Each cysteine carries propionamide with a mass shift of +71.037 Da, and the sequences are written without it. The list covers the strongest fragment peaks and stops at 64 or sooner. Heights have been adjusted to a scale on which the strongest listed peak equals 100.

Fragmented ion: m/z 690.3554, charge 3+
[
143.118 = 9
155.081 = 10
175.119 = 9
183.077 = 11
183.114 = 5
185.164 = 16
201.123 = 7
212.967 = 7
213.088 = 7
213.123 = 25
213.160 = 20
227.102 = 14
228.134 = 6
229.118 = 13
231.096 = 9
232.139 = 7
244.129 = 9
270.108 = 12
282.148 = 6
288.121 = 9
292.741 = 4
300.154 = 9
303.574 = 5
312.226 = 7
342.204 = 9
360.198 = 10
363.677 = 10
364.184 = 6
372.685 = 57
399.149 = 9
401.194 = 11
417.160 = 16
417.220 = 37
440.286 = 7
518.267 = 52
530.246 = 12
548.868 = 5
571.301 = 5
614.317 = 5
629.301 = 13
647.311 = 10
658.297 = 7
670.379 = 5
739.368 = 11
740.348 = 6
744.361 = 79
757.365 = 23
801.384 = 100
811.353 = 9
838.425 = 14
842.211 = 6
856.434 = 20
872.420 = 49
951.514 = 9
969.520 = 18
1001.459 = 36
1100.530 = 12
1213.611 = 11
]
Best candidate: ADTEIQVVLVEAGPETGGAGR (0.99)
Chemical formula: C87H145N25O33 | Calculated monoisotopic mass: 2068.0437 Da | Intensity explained: 87% | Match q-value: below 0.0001 | Order taken from the database: A1-T3, G18-A19
Ions assigned:
[
143.118 = 9 ?
155.081 = 10 GP internal
175.119 = 9 y1
183.077 = 11 ?
183.114 = 5 ?
185.164 = 16 VL-CO internal
201.123 = 7 VE-CO internal
212.967 = 7 ?
213.088 = 7 TE-H2O internal
213.123 = 25 ?
213.160 = 20 VL internal
227.102 = 14 PE internal
228.134 = 6 QV internal
229.118 = 13 VE internal
231.096 = 9 TE internal
232.139 = 7 y2
244.129 = 9 ?
270.108 = 12 b3-H2O
282.148 = 6 ?
288.121 = 9 b3
292.741 = 4 ?
300.154 = 9 VEA internal
303.574 = 5 ?
312.226 = 7 VVL internal
342.204 = 9 LVE internal
360.198 = 10 y4
363.677 = 10 y8-H2O 2+
364.184 = 6 ?
372.685 = 57 y8 2+
399.149 = 9 b4-H2O
401.194 = 11 y9 2+
417.160 = 16 b4
417.220 = 37 y5
440.286 = 7 IQVV internal
518.267 = 52 y6
530.246 = 12 b5
548.868 = 5 ?
571.301 = 5 ?
614.317 = 5 ?
629.301 = 13 y7-H2O
647.311 = 10 y7
658.297 = 7 b6
670.379 = 5 ?
739.368 = 11 b7-H2O
740.348 = 6 b7-NH3
744.361 = 79 y8
757.365 = 23 b7
801.384 = 100 y9
811.353 = 9 ?
838.425 = 14 b8-H2O
842.211 = 6 ?
856.434 = 20 b8
872.420 = 49 y10
951.514 = 9 b9-H2O
969.520 = 18 b9
1001.459 = 36 y11
1100.530 = 12 y12
1213.611 = 11 y13
]

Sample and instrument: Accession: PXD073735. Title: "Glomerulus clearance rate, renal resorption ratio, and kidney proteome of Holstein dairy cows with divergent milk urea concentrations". In terms of species, the sample is from Bos taurus. Proteins were digested with trypsin. The experiment used Q Exactive HF as its mass spectrometer.